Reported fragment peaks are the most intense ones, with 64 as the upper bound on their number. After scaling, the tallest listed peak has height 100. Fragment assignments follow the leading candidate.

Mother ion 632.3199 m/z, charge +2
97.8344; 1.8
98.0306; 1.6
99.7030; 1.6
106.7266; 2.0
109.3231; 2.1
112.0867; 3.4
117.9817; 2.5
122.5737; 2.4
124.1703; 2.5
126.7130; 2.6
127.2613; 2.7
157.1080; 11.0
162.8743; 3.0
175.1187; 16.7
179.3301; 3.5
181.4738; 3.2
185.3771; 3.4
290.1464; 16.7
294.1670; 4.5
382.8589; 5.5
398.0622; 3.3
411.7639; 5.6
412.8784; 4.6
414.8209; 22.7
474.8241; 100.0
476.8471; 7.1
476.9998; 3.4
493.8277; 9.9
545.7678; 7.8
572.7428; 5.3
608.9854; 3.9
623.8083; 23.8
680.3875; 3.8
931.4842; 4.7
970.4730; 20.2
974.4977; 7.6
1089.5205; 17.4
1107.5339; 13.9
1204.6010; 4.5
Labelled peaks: 175.12 is y1, 290.15 is y2, 970.47 is y8, 1107.53 is y9, 294.17 is b2, 974.50 is b8, 1089.52 is b9, 157.11 is y1-H2O, 623.81 is precursor-NH3(2+), 112.09 is immonium R-NH3
Likeliest peptide: RHPVFHAEDR
Match confidence: strong, 90%
Modifications: none | Formula: C55H82N20O15 | Calculated mass: 1262.6269 Da | Precursor mass error: -1.3 ppm | Explained intensity: 37% | Backbone bonds with an ion: 4 of 9 | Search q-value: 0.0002

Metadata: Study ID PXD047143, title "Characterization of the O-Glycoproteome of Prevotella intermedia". Sample: Prevotella intermedia ATCC 25611 = DSM 20706. Sample conditions: strain: ATCC 25611. The peptides result from digestion with trypsin. Instrument used: Orbitrap Fusion Lumos.